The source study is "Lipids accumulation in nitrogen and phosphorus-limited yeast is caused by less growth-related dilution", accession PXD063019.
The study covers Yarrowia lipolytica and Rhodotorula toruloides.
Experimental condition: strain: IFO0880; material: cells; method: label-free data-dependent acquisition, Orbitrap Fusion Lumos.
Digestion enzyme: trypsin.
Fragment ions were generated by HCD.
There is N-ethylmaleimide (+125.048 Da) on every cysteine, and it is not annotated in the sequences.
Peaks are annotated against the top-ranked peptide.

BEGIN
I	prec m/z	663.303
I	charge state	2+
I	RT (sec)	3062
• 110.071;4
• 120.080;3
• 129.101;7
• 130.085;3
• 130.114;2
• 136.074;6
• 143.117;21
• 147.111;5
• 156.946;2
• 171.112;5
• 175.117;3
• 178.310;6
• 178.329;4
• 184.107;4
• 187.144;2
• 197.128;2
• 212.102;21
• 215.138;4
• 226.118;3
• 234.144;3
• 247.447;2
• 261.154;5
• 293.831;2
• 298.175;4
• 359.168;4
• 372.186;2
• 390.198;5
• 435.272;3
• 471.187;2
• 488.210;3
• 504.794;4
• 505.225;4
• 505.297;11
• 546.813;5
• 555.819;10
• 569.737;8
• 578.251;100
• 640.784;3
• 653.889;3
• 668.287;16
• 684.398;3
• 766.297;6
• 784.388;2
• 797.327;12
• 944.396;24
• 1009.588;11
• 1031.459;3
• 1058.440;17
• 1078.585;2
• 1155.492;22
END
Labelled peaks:
y(1) +K: 147.111
y(2) +N: 261.154
y(3) +E: 390.198
y(4) +D: 505.225
y(5) +Y: 668.287
y(6) +E: 797.327
y(7) +F: 944.396
y(8) +N: 1058.440
y(9) +P: 1155.492
y(9)++: 578.251
b(2) +GL: 171.112
y(1)-H2O: 129.101
y(1)-NH3: 130.085
y(3)-H2O: 372.186
y(9)-NH3++: 569.737
a(2): 143.117
int. PN-CO: 184.107
int. PN: 212.102
int. PNF: 359.168
int. PNFE: 488.210
int. PNFEYD: 766.297
immonium F: 120.080
immonium Y: 136.074
Top hit: GLPNFEYDENK (99%)
Modifications: none
Chemical formula: C59H84N14O21
Share of listed intensity explained: 74%
Bonds covered: 9 of 10
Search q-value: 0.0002
Precursor neutral mass: 1324.591 Da
Residues whose order the peaks leave open: G1-L2